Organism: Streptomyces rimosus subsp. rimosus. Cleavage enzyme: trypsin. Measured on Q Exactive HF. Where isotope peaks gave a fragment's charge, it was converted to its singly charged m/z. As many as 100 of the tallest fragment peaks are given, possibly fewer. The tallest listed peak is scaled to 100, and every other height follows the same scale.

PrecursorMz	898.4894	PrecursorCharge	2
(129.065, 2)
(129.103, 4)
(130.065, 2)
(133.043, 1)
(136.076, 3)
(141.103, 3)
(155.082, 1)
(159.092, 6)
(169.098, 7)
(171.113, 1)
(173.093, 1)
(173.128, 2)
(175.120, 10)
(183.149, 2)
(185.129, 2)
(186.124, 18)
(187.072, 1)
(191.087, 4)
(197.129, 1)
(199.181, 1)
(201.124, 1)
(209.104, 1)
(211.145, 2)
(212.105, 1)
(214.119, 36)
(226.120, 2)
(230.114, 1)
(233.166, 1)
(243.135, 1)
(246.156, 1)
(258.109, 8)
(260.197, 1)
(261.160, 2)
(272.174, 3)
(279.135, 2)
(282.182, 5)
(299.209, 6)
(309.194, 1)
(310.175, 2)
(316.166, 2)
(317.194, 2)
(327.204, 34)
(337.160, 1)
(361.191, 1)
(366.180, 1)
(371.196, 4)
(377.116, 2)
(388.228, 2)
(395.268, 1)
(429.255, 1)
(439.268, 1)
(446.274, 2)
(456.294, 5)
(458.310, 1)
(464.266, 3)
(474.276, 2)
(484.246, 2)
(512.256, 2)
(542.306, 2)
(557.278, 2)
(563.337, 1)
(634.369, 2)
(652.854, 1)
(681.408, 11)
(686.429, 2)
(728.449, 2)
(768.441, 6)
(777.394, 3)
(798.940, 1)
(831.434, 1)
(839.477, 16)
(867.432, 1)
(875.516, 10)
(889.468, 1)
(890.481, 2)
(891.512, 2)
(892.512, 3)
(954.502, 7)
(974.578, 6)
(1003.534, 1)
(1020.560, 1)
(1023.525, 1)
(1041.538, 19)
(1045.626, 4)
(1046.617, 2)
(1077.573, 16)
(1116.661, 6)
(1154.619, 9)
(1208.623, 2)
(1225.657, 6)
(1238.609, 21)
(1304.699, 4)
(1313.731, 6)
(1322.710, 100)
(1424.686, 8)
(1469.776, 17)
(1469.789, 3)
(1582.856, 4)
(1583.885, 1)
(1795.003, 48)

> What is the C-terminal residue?
Arginine, i.e. R.

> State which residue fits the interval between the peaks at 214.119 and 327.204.
Observed difference: 113.085. Matching residue: leucine or isoleucine (L/I). Residue mass: 113.084.

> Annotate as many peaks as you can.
[(141.103, "int(PA-CO)"), (169.098, "int(PA)"), (173.128, "int(LS-CO)"), (175.120, "y1"), (185.129, "int(AL)"), (186.124, "a2"), (187.072, "int(DA)"), (201.124, "int(LS)"), (214.119, "b2"), (226.120, "int(PQ)"), (233.166, "int(LF-CO)"), (261.160, "int(LF)"), (282.182, "int(PAL)"), (299.209, "a3"), (309.194, "b3-H2O"), (310.175, "b3-NH3"), (316.166, "int(FPA)"), (327.204, "b3"), (439.268, "y4-NH3"), (456.294, "y4"), (474.276, "b4"), (652.854, "y13-H2O++"), (681.408, "y6"), (768.441, "y7"), (839.477, "y8"), (954.502, "y9"), (1023.525, "y10-H2O"), (1041.538, "y10"), (1154.619, "y11"), (1208.623, "y12-NH3"), (1225.657, "y12"), (1304.699, "y13-H2O"), (1322.710, "y13"), (1469.776, "y14"), (1582.856, "y15")]

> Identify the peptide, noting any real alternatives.
NVLFPALSDASPQPALR
Confidence in the match: 0.99

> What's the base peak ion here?
It is y13 at m/z 1322.710: the last 13 residues (PALSDASPQPALR), charge 1+.

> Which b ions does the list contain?
b2, b3 and b4.